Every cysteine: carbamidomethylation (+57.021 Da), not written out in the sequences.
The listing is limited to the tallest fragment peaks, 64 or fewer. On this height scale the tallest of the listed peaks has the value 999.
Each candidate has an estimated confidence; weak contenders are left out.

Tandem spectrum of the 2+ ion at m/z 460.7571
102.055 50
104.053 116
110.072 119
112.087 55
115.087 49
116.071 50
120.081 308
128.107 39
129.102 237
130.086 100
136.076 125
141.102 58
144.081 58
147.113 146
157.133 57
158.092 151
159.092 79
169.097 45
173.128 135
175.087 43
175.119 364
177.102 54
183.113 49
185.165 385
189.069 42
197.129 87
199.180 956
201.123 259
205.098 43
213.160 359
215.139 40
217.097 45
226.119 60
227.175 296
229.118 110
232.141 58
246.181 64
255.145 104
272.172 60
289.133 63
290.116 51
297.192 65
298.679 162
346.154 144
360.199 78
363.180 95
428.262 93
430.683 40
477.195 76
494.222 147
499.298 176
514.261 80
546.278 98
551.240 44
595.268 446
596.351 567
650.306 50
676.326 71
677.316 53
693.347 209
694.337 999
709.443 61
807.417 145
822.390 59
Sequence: IIVTMGMR
Confidence: 99%
Molecular formula: C39H73N11O10S2; Monoisotopic mass: 919.4983 Da; Precursor error: +1.4 ppm; Matched intensity: 57%; Organism: Neurospora crassa; Observed mass: 919.500 Da; Order not fixed by the main ion series: G6-M7
Annotated peaks:
imm M 104.053
imm R-NH3 112.087
y1-NH3 158.092
internal-VT-CO 173.128
y1 175.119
internal-VT-H2O 183.113
internal-IV-CO 185.165
internal-MG 189.069
a2 199.180
internal-VT 201.123
internal-IV 213.160
b2 227.175
y2-NH3 289.133
internal-TMG 290.116
y3-NH3 346.154
y3 363.180
y4-NH3 477.195
y4 494.222
y5 595.268
y6-H2O 676.326
y6-NH3 677.316
y6 694.337
y7 807.417

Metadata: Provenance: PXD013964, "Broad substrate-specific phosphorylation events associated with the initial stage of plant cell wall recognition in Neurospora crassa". The origin of the sample is Neurospora crassa. Sample details: strain: FGSC 2489; genotype: wild type; medium: Vogel's salts, pre-grown on 2% sucrose; treatment: glucomannodextrins; dose: 2 mM; time: 2 minute. The sample was digested using trypsin. Which instrument? Q Exactive.